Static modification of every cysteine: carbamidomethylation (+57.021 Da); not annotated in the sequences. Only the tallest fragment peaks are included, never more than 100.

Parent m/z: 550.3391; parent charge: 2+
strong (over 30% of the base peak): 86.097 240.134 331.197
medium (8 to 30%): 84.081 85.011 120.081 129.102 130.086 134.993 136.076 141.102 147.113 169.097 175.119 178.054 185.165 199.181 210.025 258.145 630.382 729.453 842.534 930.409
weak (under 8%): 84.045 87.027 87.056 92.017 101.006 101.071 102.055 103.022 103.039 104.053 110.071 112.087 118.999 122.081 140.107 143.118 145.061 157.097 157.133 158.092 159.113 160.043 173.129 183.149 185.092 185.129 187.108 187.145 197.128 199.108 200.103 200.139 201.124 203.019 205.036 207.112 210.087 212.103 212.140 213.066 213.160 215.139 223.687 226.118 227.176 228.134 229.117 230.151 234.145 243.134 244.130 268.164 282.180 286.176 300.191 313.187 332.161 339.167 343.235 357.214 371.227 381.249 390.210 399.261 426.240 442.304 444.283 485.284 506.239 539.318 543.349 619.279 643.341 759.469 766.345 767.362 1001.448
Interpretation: GSILVSVIPSK [confident, 99%]
PTMs: none
Molecular formula: C50H90N12O15
Calculated monoisotopic mass: 1098.6649 Da
Explained intensity: 60%
Bonds covered: 9 of 10
Taxon: Saccharomyces cerevisiae
Residues the ladder does not order: G1-S2
What each peak is: 147.113 (y1), 234.145 (y2), 331.197 (y3), 444.283 (y4), 543.349 (y5), 630.382 (y6), 729.453 (y7), 842.534 (y8), 145.061 (b2), 258.145 (b3), 371.227 (b4), 129.102 (y1-H2O), 130.086 (y1-NH3), 313.187 (y3-H2O), 240.134 (b3-H2O), 539.318 (b6-H2O), 230.151 (a3), 343.235 (a4), 157.097 (internal PS-CO), 159.113 (internal VS-CO), 169.097 (internal VS-H2O), 173.129 (internal SI-CO), 185.092 (internal PS), 185.165 (internal LV-CO), 187.108 (internal VS), 199.181 (internal IL-CO), 201.124 (internal SI), 213.160 (internal LV), 227.176 (internal IL), 268.164 (internal VSV-H2O), 282.180 (internal LVS-H2O), 286.176 (internal VSV), 300.191 (internal LVS), 399.261 (internal LVSV), 84.081 (imm. K-NH3), 86.097 (imm. L/I)

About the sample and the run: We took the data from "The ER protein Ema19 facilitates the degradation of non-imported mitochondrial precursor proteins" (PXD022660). The study's record names Chlamydomonas reinhardtii and Saccharomyces cerevisiae. Conditions of this sample: material: cell lysate; medium: full medium with 2% glucose; extract: GFP-Trap co-immunoprecipitation, on-bead tryptic digest. The proteins underwent trypsin digestion. The instrument in this experiment was Q Exactive HF. Fragment m/z values are singly charged equivalents where a charge could be assigned, and as recorded otherwise.